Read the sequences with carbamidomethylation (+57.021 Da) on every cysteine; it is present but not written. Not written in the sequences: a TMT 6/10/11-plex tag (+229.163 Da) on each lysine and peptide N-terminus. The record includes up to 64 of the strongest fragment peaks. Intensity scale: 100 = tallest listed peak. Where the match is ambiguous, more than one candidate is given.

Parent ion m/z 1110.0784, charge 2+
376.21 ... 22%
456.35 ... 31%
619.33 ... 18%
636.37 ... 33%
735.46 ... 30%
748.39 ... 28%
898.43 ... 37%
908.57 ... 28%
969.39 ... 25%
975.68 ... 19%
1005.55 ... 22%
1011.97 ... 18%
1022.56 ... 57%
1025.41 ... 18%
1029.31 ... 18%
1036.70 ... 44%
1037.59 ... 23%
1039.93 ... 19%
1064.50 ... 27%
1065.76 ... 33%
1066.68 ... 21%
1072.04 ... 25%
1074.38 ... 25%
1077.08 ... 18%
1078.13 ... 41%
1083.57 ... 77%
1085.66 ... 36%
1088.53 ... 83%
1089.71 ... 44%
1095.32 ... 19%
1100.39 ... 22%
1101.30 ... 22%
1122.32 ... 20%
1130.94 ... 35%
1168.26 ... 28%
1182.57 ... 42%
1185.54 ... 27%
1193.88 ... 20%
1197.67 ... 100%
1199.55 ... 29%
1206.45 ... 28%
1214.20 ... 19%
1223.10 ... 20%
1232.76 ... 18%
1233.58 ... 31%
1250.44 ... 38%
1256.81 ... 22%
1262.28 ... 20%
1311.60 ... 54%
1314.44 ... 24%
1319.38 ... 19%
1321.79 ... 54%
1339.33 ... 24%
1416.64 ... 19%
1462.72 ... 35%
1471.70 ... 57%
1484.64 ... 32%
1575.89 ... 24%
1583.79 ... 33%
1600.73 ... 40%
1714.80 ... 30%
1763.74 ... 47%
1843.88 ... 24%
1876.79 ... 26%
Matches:
1. LLYECNPMAYVMEK (very strong)
Explained intensity: 46%; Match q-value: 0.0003; From protein: Fructose-1,6-bisphosphatase 1 (FBP1, P09467); Protein's organism: Homo sapiens; Neutral mass: 2218.142 Da; Order not shown by the fragments: P7-M8
Ions assigned:
y1 376.21
b2 456.35
b3 or y3-NH3 619.33
y3 636.37
y4 735.46
b4 748.39
y5 898.43
b5 908.57
y6 969.39
b6-NH3 1005.55
b6 1022.56
y7-NH3 1083.57
y8 1197.67
b8-NH3 1233.58
y9 1311.60
b9 1321.79
y10 1471.70
b10 1484.64
b11 1583.79
y11 1600.73
b12 1714.80
y12 1763.74
b13 1843.88
y13 1876.79

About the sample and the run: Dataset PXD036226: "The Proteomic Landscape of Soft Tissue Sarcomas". Origin (species): Homo sapiens. FFPE deparaffinisation, heat lysis, FASP trypsin digestion, TMT 11-plex labelling with pooled reference (131C), high-pH reversed-phase fractionation into 10 fractions, nanoLC on C18 50 cm, Orbitrap Fusion Lumos SPS-MS3. Conditions of this sample: material: formalin-fixed paraffin-embedded tumour tissue; clinical group: soft tissue sarcoma; mixed: 10 sarcoma patient samples plus pooled reference; fraction: high-pH fraction 04. The protein sample was treated with trypsin for digestion. Spectra were acquired by CID fragmentation; the instrument was Orbitrap Fusion Lumos. Fragment masses are of low resolution, good to about 0.5 m/z.